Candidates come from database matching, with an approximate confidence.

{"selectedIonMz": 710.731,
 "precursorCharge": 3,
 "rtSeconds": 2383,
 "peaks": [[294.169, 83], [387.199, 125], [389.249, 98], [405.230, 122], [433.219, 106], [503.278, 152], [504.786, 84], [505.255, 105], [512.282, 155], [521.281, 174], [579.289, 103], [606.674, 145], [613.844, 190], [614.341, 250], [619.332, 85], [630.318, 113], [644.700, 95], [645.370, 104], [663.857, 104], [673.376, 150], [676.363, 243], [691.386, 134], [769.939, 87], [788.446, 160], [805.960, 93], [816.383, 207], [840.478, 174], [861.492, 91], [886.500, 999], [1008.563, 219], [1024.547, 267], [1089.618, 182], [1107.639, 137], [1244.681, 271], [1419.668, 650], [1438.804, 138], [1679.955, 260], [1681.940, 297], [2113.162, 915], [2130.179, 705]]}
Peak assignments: 389.25 y3 | 676.36 y6 | 886.50 y8 | 512.28 y9^2 | 663.86 y12^2 | 769.94 y14^2 | 606.67 y17^3 | 521.28 b5 | 691.39 b7 | 861.49 b9 | 1008.56 b10 | 504.79 b10^2 | 1107.64 b11 | 1244.68 b12 | 433.22 b4-17 | 503.28 b5-18 | 673.38 b7-18 | 1089.62 b11-18 | 613.84 b12-18^2 | 614.34 b12-17^2 | 2130.18 prec
Candidate sequences:
* QALHAAVLGFVHPITGETLR (confidence 99%)
PTMs: none; Explained intensity: 53%; Bonds covered: 11 of 19; Taxon: Caulobacter vibrioides

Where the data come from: The sample is from Caulobacter vibrioides NA1000. Sample conditions: strain: NA1000; material: whole cells. For digestion, trypsin was used. What were the spectra measured on? timsTOF Pro.